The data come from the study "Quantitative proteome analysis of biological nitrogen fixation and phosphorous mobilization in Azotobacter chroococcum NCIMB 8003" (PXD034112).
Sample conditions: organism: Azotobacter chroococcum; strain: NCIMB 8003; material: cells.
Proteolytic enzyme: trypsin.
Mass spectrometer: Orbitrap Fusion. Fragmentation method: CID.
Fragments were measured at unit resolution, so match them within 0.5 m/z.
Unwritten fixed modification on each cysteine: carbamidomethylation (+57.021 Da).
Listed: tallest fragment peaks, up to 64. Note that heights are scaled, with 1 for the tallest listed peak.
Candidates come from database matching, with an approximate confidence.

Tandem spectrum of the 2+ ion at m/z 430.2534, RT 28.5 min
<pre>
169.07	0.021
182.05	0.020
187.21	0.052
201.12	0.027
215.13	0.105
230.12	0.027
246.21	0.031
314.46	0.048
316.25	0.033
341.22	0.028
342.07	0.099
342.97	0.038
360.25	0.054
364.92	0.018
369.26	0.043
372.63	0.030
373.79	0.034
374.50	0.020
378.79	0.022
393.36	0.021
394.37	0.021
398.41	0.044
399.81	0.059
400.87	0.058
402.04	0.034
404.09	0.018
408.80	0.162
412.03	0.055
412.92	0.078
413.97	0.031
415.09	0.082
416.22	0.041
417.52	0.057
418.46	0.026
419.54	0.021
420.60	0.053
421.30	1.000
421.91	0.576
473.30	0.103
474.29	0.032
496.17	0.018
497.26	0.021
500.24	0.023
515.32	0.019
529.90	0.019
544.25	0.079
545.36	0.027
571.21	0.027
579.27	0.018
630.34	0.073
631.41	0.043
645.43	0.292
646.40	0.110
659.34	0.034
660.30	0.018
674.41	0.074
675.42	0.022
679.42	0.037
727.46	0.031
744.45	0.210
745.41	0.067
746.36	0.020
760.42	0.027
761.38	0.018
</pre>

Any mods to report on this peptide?
The answer is no.

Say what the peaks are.
187.21 (a2+), 201.12 (y2-NH3+), 215.13 (b2+), 316.25 (b3+), 360.25 (y4+), 369.26 (b4-H2O+), 421.30 (p-H2O++), 473.30 (y5+), 474.29 (y5+ 13C), 500.24 (b5+), 645.43 (y7+), 646.40 (y7+ 13C), 760.42 (y8+)

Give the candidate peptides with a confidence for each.
VDTALAAAK - 0.99

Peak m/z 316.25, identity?
m/z: 316.25 | Ion: b3+ | Description: the first 3 residues (VDT), charge 1+